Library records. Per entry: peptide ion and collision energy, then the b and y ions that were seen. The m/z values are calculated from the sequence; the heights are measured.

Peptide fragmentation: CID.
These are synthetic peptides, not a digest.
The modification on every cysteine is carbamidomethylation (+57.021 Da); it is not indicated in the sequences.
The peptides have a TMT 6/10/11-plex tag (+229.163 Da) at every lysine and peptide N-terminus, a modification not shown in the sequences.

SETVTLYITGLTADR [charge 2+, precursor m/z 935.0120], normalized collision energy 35
317.202: 13 = b1
361.183: 3 = y3
446.245: 44 = b2
462.231: 9 = y4
505.269: 2 = y9++
547.292: 53 = b3
561.811: 1 = y10++
575.315: 5 = y5
632.336: 23 = y6
646.361: 55 = b4
712.393: 1 = y13++
733.384: 41 = y7
747.409: 59 = b5
776.914: 3 = y14++
846.468: 45 = y8
860.493: 83 = b6
1009.531: 84 = y9
1023.556: 90 = b7
1122.615: 48 = y10
1136.640: 53 = b8
1223.663: 100 = y11
1237.688: 18 = b9
1294.709: 9 = b10
1322.731: 29 = y12
1407.793: 15 = b11
1423.779: 48 = y13
1508.841: 6 = b12
1552.822: 18 = y14
1579.878: 2 = b13
1694.905: 42 = b14

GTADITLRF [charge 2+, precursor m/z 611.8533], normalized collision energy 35
287.192: 3 = b1
322.187: 1 = y2
388.239: 3 = b2
418.237: 1 = y7++
459.276: 4 = b3
529.314: 56 = b8++
536.319: 3 = y4
574.303: 100 = b4
649.403: 85 = y5
687.387: 13 = b5
764.430: 3 = y6
788.435: 17 = b6
835.467: 3 = y7
901.519: 8 = b7
936.515: 3 = y8

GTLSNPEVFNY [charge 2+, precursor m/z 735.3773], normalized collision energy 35
296.124: 13 = y2
388.239: 2 = b2
443.193: 35 = y3
501.323: 7 = b3
542.261: 7 = y4
588.355: 34 = b4
671.304: 10 = y5
702.398: 54 = b5
768.356: 28 = y6
799.451: 2 = b6
882.399: 6 = y7
928.494: 24 = b7
969.431: 3 = y8
1027.562: 100 = b8
1174.631: 34 = b9
1288.673: 1 = b10

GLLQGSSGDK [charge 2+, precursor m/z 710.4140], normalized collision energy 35
287.192: 6 = b1
376.276: 100 = y1
400.276: 18 = b2
491.303: 6 = y2
513.360: 18 = b3
548.324: 6 = y3
635.356: 12 = y4
641.418: 29 = b4
698.440: 12 = b5
779.410: 35 = y6
785.472: 12 = b6
872.504: 6 = b7
907.468: 12 = y7
929.525: 6 = b8
1020.552: 18 = y8
1044.552: 94 = b9

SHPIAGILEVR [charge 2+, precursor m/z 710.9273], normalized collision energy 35
274.187: 23 = y2
317.202: 17 = b1
368.221: 3 = b5++
396.732: 7 = b6++
403.230: 2 = y3
435.774: 9 = y8++
453.274: 9 = b7++
454.261: 34 = b2
484.300: 3 = y9++
509.816: 4 = b8++
516.314: 3 = y4
551.314: 2 = b3
552.830: 4 = y10++
574.337: 11 = b9++
623.871: 4 = b10++
629.398: 3 = y5
664.398: 14 = b4
686.420: 12 = y6
735.435: 6 = b5
757.457: 12 = y7
792.457: 5 = b6
870.541: 6 = y8
905.541: 9 = b7
967.594: 100 = y9
1018.625: 7 = b8
1104.652: 17 = y10
1147.667: 32 = b9
1246.736: 10 = b10

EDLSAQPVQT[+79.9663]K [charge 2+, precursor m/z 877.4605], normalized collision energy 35
359.213: 21 = b1
376.276: 98 = y1
441.238: 3 = y5++
474.240: 100 = b2
505.268: 2 = y6++
557.290: 4 = y2
584.302: 2 = y8++
587.324: 61 = b3
674.356: 44 = b4
685.348: 4 = y3
698.358: 3 = y10++
745.393: 50 = b5
784.417: 85 = y4
881.469: 5 = y5
970.504: 5 = b7
1009.528: 2 = y6
1069.573: 41 = b8
1080.565: 12 = y7
1167.597: 10 = y8
1197.631: 21 = b9
1280.681: 95 = y9
1378.645: 10 = b10
1395.708: 5 = y10

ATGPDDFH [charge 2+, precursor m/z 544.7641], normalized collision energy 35
156.077: 6 = y1
301.207: 3 = b1
303.145: 33 = y2
402.255: 3 = b2
418.172: 8 = y3
459.276: 4 = b3
533.199: 1 = y4
630.252: 2 = y5
671.356: 22 = b5
687.273: 1 = y6
786.383: 100 = b6
788.321: 3 = y7
933.452: 70 = b7

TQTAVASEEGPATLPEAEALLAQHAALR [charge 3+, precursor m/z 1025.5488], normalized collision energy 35
359.240: 3 = y3
430.277: 6 = y4
440.262: 2 = y8++
459.276: 3 = b2
496.804: 1 = y9++
532.322: 3 = y10++
560.324: 4 = b3
567.336: 13 = y5
596.844: 1 = y11++
631.361: 13 = b4
632.362: 6 = y12++
695.395: 17 = y6
696.883: 2 = y13++
730.430: 35 = b5
745.410: 38 = y14++
766.432: 33 = y7
801.467: 33 = b6
801.952: 12 = y15++
852.476: 7 = y16++
879.516: 22 = y8
888.499: 12 = b7
936.521: 13 = y18++
965.031: 13 = y19++
992.600: 18 = y9
1017.541: 2 = b8
1063.637: 12 = y10
1094.074: 1 = y21++
1137.590: 3 = y22++
1146.584: 34 = b9
1173.108: 7 = y23++
1192.680: 9 = y11
1203.605: 43 = b10
1222.643: 4 = y24++
1258.161: 2 = y25++
1263.717: 7 = y12
1300.658: 2 = b11
1308.685: 4 = y26++
1323.185: 6 = b24++
1358.703: 12 = b25++
1371.695: 9 = b12
1372.714: 5 = y27++
1392.759: 2 = y13
1394.222: 6 = b26++
1450.764: 15 = b27++
1472.743: 13 = b13
1489.812: 100 = y14
1585.827: 34 = b14
1602.896: 9 = y15
1703.944: 2 = y16
1811.922: 1 = b16

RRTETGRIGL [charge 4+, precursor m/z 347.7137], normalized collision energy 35
132.102: 5 = y1
181.462: 5 = b2+++
215.145: 5 = b3+++
258.169: 37 = y5++
291.842: 11 = b5+++
302.207: 11 = y3
308.692: 53 = y6++
310.849: 11 = b6+++
362.883: 11 = b7+++
419.584: 5 = b9+++
458.309: 100 = y4
515.330: 5 = y5
616.378: 11 = y6

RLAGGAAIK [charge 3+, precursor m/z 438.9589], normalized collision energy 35
193.639: 5 = b1++
245.184: 4 = y2++
250.181: 2 = b2++
285.700: 3 = b3++
314.211: 7 = b4++
342.721: 11 = b5++
344.731: 2 = y5++
373.242: 3 = y6++
376.276: 100 = y1
378.240: 28 = b6++
386.271: 6 = b1
408.761: 9 = y7++
413.758: 51 = b7++
465.303: 3 = y8++
470.301: 21 = b8++
489.360: 48 = y2
499.355: 3 = b2
560.397: 23 = y3
570.393: 12 = b3
627.414: 1 = b4
631.434: 6 = y4
684.435: 2 = b5
688.456: 4 = y5
745.477: 2 = y6
755.473: 7 = b6
816.514: 2 = y7
826.510: 13 = b7
929.598: 1 = y8
939.594: 6 = b8

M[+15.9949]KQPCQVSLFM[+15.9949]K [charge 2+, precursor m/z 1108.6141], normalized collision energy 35
376.276: 17 = y1
377.206: 2 = b1
523.311: 10 = y2
670.380: 42 = y3
673.870: 3 = b7++
677.857: 2 = y9++
717.386: 6 = b8++
734.464: 18 = b2
773.928: 6 = b9++
783.464: 6 = y4
847.462: 6 = b10++
862.522: 53 = b3
870.496: 52 = y5
920.515: 7 = y11++
920.980: 12 = b11++
959.575: 15 = b4
969.564: 8 = y6
1097.623: 6 = y7
1247.664: 11 = b6
1257.653: 2 = y8
1346.733: 25 = b7
1354.706: 100 = y9
1433.765: 1 = b8
1482.765: 25 = y10
1546.849: 27 = b9
1693.917: 19 = b10
1840.022: 8 = y11
1840.952: 19 = b11

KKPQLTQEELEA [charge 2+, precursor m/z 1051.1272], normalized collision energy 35
587.428: 7 = b1
692.468: 7 = b6++
756.497: 18 = b7++
821.019: 36 = b8++
885.540: 80 = b9++
942.082: 50 = b10++
944.686: 16 = b2
1006.603: 100 = b11++
1041.739: 2 = b3
1157.568: 4 = y10
1169.797: 6 = b4
1282.881: 3 = b5
1383.929: 3 = b6
1514.826: 2 = y11